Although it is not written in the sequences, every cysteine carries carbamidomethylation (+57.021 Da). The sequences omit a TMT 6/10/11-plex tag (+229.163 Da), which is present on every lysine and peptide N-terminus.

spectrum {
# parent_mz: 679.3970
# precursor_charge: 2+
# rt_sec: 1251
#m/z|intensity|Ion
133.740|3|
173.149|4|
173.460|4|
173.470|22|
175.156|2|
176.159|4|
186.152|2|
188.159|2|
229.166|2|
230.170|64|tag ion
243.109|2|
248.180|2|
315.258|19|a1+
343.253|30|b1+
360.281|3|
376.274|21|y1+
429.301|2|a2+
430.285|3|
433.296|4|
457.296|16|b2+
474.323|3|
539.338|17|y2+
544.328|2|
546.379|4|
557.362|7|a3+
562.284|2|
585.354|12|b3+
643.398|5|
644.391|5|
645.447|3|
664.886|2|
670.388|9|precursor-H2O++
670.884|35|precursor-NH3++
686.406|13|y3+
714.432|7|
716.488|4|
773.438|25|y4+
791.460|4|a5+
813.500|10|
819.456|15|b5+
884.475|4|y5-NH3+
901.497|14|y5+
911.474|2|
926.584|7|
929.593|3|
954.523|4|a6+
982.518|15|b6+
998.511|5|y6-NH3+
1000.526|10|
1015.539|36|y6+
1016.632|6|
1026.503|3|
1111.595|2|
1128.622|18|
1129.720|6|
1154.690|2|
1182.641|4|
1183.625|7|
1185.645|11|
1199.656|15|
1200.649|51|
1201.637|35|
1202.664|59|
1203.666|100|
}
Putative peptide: LNQSFYK
Certainty: 99%
Other contenders: n/a
Formula: C58[13C]8H102N12[15N]2O16 | Calculated monoisotopic mass: 1356.7807 Da | Mass error: -0.9 ppm | Bond coverage: 6 of 6 | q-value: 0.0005 | Protein match: UDP-galactopyranose mutase-like protein (CTHT_0002740, G0RZF1) | Residues: 495-501 | Organism: Chaetomium thermophilum | Neutral mass: 1356.779 Da | Order not shown by the fragments: none

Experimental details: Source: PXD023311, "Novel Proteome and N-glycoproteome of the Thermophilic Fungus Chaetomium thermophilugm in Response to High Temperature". Source species: Thermochaetoides thermophila. Sample conditions: strain: CGMCC 3.17990; material: mycelium; medium: CCM medium; time: 3 days growth; temperature: 30, 50 and 55 °C mixed in one TMT set; fraction: 5. Digestion: trypsin. The instrument in this experiment was Q Exactive Plus; ions were fragmented by HCD.